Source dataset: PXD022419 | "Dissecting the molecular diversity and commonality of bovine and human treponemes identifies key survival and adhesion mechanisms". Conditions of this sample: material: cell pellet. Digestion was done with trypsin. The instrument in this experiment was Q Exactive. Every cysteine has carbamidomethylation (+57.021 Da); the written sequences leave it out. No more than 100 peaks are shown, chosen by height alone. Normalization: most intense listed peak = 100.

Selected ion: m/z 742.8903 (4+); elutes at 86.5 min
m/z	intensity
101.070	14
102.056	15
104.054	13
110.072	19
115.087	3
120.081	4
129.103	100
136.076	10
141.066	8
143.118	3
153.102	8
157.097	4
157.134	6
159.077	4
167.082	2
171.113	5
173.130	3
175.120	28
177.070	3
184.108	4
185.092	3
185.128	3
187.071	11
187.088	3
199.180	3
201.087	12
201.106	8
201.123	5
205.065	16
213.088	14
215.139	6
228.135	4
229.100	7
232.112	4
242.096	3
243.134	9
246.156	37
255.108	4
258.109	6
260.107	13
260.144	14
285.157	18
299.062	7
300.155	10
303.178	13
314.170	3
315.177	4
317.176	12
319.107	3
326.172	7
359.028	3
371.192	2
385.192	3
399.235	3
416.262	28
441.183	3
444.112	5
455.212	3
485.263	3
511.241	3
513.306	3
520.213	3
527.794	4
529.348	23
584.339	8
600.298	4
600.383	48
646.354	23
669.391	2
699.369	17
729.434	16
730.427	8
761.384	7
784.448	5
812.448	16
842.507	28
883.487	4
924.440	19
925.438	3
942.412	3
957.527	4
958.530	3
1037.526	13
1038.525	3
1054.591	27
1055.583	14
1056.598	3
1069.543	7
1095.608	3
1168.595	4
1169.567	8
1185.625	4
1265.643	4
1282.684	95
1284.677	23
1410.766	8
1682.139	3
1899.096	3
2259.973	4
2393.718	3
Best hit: VDKGLADLAEGVQMMKPMPDLEALLQR (almost certain)
PTMs: none | Chemical formula: C128H218N34O40S3 | Error: +3.0 ppm | Bonds covered: 18 of 26 | From protein: Fructose-bisphosphate aldolase class 1 (fda, A0AA87NQC8) | Location: 103-129 | Observed mass: 2967.532 Da | Order taken from the database: V1-L5, E10-G11, V12-M15
Assignments: [(101.070, "immonium Q"), (102.056, "immonium E"), (104.054, "immonium M"), (175.120, "y1"), (258.109, "int AEG"), (285.157, "int GVQ"), (300.155, "int LAD"), (303.178, "y2"), (314.170, "int LAE"), (326.172, "b3-NH3"), (371.192, "int ADLA"), (399.235, "y3-NH3"), (416.262, "y3"), (441.183, "int PMPD"), (455.212, "int PDLE"), (513.306, "b5"), (527.794, "y9++"), (529.348, "y4"), (584.339, "b6"), (600.383, "y5"), (699.369, "b7"), (729.434, "y6"), (812.448, "b8"), (842.507, "y7"), (883.487, "b9"), (957.527, "y8"), (958.530, "y8 13C"), (1054.591, "y9"), (1069.543, "b11"), (1168.595, "y10-NH3"), (1185.625, "y10"), (1265.643, "y11-NH3"), (1282.684, "y11"), (1410.766, "y12")]